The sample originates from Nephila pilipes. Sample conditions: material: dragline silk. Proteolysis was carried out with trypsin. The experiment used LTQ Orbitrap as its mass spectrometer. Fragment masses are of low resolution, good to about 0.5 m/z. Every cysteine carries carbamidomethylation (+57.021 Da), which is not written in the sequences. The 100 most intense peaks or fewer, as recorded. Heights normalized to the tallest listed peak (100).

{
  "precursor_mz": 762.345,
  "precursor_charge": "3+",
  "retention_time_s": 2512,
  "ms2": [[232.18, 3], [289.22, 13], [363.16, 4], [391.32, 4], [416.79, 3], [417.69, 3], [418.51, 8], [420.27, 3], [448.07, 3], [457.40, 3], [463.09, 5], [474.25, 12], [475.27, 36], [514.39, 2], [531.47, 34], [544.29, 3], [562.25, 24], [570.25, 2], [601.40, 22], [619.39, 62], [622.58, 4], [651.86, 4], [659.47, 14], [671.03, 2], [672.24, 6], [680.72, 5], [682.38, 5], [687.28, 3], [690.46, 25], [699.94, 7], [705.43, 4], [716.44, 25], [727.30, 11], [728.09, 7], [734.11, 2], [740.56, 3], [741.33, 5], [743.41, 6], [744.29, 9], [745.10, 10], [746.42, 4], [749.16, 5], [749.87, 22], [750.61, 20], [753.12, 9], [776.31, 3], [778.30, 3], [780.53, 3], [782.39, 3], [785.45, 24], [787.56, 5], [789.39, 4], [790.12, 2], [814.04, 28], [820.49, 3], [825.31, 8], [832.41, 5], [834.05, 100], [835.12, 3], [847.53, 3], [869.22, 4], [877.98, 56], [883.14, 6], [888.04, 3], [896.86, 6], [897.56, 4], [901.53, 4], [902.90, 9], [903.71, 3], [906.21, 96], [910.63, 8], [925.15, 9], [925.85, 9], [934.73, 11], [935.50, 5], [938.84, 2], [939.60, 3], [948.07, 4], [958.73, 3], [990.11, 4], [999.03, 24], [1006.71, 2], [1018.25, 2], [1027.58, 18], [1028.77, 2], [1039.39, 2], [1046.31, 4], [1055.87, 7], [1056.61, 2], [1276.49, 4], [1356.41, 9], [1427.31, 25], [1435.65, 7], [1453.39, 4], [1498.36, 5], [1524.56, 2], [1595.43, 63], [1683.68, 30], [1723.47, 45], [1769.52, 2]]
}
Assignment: GIGYGP(+15.99)GSGYGGGSGAAAAAAGSGEGGR
Match probability: 60%
Competing matches: none
Annotation:
834.05 → b21^2
906.21 → b23^2
619.39 → y7
475.27 → y5
690.46 → y8
562.25 → y6
999.03 → b25^2
601.40 → y7-H2O or b7-NH3
1027.58 → b26^2 or y13-H2O
289.22 → y3
727.30 → b18^2
934.73 → b24^2
744.29 → b9-H2O or y9-NH3
418.51 → y4
1435.65 → b18-H2O
743.41 → y9-H2O
832.41 → y10
705.43 → b8
391.32 → b4
948.07 → y24^2
232.18 → y2
416.79 → y10^2
687.28 → b8-H2O
1039.39 → b12